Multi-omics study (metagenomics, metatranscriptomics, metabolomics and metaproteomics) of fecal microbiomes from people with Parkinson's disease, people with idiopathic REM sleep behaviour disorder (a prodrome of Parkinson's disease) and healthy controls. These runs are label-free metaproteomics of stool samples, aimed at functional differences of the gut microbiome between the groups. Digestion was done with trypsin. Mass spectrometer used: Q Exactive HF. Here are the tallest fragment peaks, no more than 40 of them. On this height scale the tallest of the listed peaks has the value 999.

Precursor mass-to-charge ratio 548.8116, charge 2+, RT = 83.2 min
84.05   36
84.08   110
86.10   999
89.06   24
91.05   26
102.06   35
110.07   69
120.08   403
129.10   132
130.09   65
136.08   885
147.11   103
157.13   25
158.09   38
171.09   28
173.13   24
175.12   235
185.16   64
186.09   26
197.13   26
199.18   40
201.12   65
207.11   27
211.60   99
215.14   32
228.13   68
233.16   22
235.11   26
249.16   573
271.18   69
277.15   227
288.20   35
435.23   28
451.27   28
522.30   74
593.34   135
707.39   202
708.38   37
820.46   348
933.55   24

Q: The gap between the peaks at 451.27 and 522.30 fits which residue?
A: Gap of 71.03 observed, consistent with residue mass 71.04 for alanine (A).

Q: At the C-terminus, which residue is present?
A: Residue: arginine (R).

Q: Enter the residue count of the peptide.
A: 9 residues long.

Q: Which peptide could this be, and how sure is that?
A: YLLNAAYLR
Conf.: 99%

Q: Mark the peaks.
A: 86.10 = imm L/I | 136.08 = imm Y | 249.16 = a2 | 820.46 = y7 | 175.12 = y1 | 277.15 = b2 | 707.39 = y6 | 593.34 = y5 | 522.30 = y4 | 271.18 = y2-NH3 | 228.13 = LN internal | 158.09 = y1-NH3 | 708.38 = y6 13C | 288.20 = y2 | 451.27 = y3 | 207.11 = AY-CO internal | 235.11 = AY internal | 186.09 = NA internal | 933.55 = y8

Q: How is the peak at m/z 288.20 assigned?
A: Ion: y2. m/z: 288.20. Corresponds to the last 2 residues (LR), charge 1+.

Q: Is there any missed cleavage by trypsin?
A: Count: 0.

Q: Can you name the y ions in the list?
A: y1, y2, y3, y4, y5, y6, y7 and y8.

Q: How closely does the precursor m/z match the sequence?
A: The calculated m/z comes out at 548.8111, for an error of +0.9 ppm.